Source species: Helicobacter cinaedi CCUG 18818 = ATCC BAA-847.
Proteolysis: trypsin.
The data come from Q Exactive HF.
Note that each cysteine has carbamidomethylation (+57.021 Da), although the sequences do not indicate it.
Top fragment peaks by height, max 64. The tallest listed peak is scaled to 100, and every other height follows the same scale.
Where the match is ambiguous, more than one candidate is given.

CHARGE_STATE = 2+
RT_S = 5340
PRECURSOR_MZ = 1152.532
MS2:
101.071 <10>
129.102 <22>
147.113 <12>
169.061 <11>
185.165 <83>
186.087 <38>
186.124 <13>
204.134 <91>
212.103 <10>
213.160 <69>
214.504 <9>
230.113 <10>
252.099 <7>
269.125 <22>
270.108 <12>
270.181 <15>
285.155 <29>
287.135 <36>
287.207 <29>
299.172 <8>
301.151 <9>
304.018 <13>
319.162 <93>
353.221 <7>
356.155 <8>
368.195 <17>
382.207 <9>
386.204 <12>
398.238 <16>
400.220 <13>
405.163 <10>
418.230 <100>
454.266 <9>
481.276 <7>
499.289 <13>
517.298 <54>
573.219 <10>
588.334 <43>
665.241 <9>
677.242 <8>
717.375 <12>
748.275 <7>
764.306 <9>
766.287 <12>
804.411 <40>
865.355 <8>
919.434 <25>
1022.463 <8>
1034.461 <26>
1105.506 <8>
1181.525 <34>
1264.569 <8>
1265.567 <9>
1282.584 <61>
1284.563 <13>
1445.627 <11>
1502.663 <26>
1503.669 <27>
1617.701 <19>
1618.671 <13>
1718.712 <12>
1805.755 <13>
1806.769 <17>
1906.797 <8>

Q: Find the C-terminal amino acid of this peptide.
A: K, that is, lysine.

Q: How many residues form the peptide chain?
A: 22 amino acid residues.

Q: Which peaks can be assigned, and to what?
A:
* 147.113 = y1 +K
* 204.134 = y2 +G
* 319.162 = y3 +D
* 418.230 = y4 +V
* 517.298 = y5 +V
* 588.334 = y6 +A
* 717.375 = y7 +E
* 804.411 = y8 +S
* 919.434 = y9 +D
* 1034.461 = y10 +D
* 1181.525 = y11 +F
* 1282.584 = y12 +T
* 1445.627 = y13 +Y
* 1502.663 = y14 +G
* 1617.701 = y15 +D
* 1718.712 = y16 +T
* 1805.755 = y17 +S
* 1906.797 = y18 +T
* 213.160 = b2 +IV
* 270.181 = b3 +G
* 398.238 = b4 +Q
* 499.289 = b5 +T
* 1022.463 = b10
* 129.102 = y1-H2O
* 186.124 = y2-H2O
* 301.151 = y3-H2O
* 400.220 = y4-H2O
* 1264.569 = y12-H2O
* 1265.567 = y12-NH3
* 481.276 = b5-H2O
* 1105.506 = b11-H2O
* 185.165 = a2
* 186.087 = internal GQ
* 212.103 = internal QT-H2O
* 230.113 = internal QT
* 269.125 = internal GQT-H2O
* 285.155 = internal VGQ
* 287.135 = internal GQT
* 386.204 = internal VGQT
* 405.163 = internal TSTD
* 101.071 = Imm-Q
* 1503.669 = y14 13C
* 1806.769 = y17 13C

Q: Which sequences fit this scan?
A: IVGQTSTDGYTFDDSEAVVDGK
Posterior probability: 99%
Runners-up: none

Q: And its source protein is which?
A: Flavodoxin (fldA, A0AAI8MQU1), residues 113 to 134.

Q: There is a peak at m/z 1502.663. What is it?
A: The peak at m/z 1502.663 is the ion y14, which here means the last 14 residues (GYTFDDSEAVVDGK), charge 1+.